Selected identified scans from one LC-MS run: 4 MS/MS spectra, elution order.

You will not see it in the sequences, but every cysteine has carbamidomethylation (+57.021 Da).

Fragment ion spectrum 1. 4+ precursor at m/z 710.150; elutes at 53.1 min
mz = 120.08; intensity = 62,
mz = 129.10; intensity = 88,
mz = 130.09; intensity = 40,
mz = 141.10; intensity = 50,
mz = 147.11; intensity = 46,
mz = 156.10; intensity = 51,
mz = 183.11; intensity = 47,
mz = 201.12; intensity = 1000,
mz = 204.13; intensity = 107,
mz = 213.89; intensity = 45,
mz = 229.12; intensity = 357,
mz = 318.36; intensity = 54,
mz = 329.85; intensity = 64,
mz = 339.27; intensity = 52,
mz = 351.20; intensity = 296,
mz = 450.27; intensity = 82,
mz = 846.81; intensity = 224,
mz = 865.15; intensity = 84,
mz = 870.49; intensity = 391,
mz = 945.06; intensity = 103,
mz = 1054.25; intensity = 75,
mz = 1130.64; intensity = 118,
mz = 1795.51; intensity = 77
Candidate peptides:
* DLAGNEQRTLIKAYGIRFDIIVFGK, very likely
Formula: C130H209N35O36; Monoisotopic mass: 2836.5599 Da; Protein match: P2X purinoceptor 4 (P2RX4, Q99571); Measured neutral mass: 2836.571 Da
Peak annotations: 120.08 imm. F, 129.10 y1-H2O, 130.09 y1-NH3, 147.11 y1, 201.12 a2, 204.13 y2, 229.12 b2, 351.20 y3, 450.27 y4, 846.81 y22^3, 870.49 y23^3

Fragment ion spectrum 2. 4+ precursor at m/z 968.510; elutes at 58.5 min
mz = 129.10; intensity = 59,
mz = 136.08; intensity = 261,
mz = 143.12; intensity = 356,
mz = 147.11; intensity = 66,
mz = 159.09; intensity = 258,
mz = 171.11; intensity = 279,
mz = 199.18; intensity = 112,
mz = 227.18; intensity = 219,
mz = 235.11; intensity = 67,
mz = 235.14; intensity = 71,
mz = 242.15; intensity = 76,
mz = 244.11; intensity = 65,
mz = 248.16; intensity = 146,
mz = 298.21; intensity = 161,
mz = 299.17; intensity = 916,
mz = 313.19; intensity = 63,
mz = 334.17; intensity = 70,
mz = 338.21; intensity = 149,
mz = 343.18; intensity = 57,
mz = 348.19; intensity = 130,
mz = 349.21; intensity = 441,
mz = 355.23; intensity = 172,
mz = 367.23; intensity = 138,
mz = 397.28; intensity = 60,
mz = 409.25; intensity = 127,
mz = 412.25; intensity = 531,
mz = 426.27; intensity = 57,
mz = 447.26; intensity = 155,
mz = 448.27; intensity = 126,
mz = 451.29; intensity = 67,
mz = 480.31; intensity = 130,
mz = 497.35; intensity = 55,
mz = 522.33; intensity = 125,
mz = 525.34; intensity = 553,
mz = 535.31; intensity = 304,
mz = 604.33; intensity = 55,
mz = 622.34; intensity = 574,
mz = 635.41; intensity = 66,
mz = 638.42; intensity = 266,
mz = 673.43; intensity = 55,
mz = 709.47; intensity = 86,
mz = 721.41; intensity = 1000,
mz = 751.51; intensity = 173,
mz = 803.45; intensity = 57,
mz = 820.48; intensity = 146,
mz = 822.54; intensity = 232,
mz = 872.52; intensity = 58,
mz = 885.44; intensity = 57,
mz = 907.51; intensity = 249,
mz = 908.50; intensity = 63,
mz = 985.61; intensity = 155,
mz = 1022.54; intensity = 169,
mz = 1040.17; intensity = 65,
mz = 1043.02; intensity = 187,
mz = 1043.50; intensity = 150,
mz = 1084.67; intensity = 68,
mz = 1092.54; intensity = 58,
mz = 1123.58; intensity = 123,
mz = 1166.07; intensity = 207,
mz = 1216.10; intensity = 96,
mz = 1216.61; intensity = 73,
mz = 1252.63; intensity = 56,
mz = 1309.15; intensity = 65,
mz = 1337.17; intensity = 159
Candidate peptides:
* AVQLLILAYVIGWVFVWEK(ac)GYQETDSVVSSVTTK, very likely
Formula: C183H280N40O52; Monoisotopic mass: 3870.0495 Da; Protein match: P2X purinoceptor 4 (P2RX4, Q99571); Measured neutral mass: 3870.011 Da
Peak annotations: 129.10 y1-H2O, 136.08 imm. Y, 143.12 a2, 147.11 y1, 159.09 imm. W, 171.11 b2, 199.18 internal-LL-CO, 227.18 internal-LL, 235.11 internal-AY, 242.15 internal-QL, 244.11 internal-GW, 248.16 y2, 298.21 internal-ILA, 299.17 b3, 334.17 internal-AYV, 343.18 internal-GWV, 348.19 internal-LAY, 349.21 y3, 355.23 internal-QLL, 412.25 b4, 447.26 internal-LAYV, 448.27 y4, 497.35 a5, 525.34 b5, 535.31 y5, 604.33 y6-H2O, 622.34 y6, 638.42 b6, 721.41 y7, 751.51 b7, 803.45 y8-NH3, 820.48 y8, 822.54 b8, 907.51 y9, 985.61 b9, 1022.54 y10, 1043.50 y18^2, 1084.67 b10, 1123.58 y11, 1216.10 y21^2, 1252.63 y12, 1309.15 y22^2

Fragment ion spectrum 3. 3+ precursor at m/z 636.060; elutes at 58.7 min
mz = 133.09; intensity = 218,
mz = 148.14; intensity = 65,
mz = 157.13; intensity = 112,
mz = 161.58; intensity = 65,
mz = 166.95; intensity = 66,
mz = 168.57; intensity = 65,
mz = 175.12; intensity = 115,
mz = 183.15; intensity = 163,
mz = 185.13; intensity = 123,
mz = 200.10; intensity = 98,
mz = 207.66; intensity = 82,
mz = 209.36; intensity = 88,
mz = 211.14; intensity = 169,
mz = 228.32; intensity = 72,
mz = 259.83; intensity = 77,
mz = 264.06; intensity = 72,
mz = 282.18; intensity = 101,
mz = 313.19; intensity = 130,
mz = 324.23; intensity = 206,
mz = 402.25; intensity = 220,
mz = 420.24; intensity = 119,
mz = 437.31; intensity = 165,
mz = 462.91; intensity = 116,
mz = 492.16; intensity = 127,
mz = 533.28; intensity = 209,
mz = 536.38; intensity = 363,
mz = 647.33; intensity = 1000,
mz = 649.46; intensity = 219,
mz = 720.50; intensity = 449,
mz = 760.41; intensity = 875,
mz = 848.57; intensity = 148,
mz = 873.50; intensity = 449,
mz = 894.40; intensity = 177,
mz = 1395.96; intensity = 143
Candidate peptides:
* LAPLLLVLAQLINMNLR selected as M+1, very likely
Formula: C88H157N23O21S; Monoisotopic mass: 1904.1645 Da; Protein match: UDP-glucose:glycoprotein glucosyltransferase 1 (UGGT1, Q9NYU2); Measured neutral mass: 1905.158 Da (M+1 peak)
Peak annotations: 157.13 a2, 175.12 y1, 183.15 internal-PL-CO, 185.13 b2, 200.10 internal-AQ, 211.14 internal-PL, 282.18 b3, 313.19 internal-LAQ, 324.23 internal-PLL, 402.25 y3, 437.31 internal-PLLL, 533.28 y4, 536.38 internal-PLLLV, 647.33 y5, 649.46 internal-PLLLVL, 720.50 b7, 760.41 y6, 873.50 y7

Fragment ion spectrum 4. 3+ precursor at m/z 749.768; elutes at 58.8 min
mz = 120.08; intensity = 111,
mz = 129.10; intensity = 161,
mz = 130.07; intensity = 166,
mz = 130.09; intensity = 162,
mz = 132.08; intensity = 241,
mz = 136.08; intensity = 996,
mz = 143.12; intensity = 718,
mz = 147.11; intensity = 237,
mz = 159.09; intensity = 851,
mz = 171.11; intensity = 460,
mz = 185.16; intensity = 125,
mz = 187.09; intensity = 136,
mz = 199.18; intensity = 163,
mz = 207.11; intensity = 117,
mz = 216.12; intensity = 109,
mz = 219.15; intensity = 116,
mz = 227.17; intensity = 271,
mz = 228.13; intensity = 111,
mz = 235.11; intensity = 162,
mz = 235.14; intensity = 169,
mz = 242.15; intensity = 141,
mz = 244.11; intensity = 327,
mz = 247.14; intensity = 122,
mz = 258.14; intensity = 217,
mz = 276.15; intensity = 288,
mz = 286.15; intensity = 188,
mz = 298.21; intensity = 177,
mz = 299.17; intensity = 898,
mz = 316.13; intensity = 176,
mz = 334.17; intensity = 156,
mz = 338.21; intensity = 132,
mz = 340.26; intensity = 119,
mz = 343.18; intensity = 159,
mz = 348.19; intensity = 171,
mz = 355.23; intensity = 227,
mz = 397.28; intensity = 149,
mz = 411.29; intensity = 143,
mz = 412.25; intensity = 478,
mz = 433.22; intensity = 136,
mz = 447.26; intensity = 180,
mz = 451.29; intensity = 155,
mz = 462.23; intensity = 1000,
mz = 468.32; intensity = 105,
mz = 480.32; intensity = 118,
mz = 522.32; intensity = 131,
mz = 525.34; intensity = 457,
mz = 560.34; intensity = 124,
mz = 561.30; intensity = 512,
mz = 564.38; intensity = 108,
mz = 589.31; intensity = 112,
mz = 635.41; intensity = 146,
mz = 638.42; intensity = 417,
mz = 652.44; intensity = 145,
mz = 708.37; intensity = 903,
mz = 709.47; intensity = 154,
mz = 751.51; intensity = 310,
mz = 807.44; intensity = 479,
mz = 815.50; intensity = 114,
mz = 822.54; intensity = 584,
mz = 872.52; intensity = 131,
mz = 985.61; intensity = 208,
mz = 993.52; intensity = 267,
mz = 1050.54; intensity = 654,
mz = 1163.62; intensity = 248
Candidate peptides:
* AVQLLILAYVIGWVFVWEK, near certain
Formula: C114H171N23O24; Monoisotopic mass: 2246.2867 Da; Protein match: P2X purinoceptor 4 (P2RX4, Q99571); Measured neutral mass: 2246.282 Da
Peak annotations: 120.08 imm. F, 129.10 y1-H2O, 130.09 y1-NH3, 136.08 imm. Y, 143.12 a2, 147.11 y1, 159.09 imm. W, 171.11 b2, 199.18 internal-LL-CO, 207.11 internal-AY-CO, 219.15 internal-VF-CO, 227.17 internal-LL, 228.13 internal-VQ, 235.11 internal-AY, 242.15 internal-QL, 244.11 internal-GW, 247.14 internal-VF, 258.14 y2-H2O, 276.15 y2, 286.15 internal-WV, 298.21 internal-ILA, 299.17 b3, 316.13 internal-WE, 334.17 internal-AYV, 340.26 internal-LLI, 343.18 internal-GWV, 348.19 internal-LAY, 355.23 internal-QLL, 411.29 internal-LILA, 412.25 b4, 433.22 internal-WVF, 447.26 internal-LAYV, 462.23 y3, 468.32 internal-QLLI, 525.34 b5, 561.30 y4, 638.42 b6, 708.37 y5, 751.51 b7, 807.44 y6, 822.54 b8, 985.61 b9, 993.52 y7, 1050.54 y8, 1163.62 y9

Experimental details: The analysed material came from Homo sapiens. Protease used: trypsin. Fragmentation method: HCD.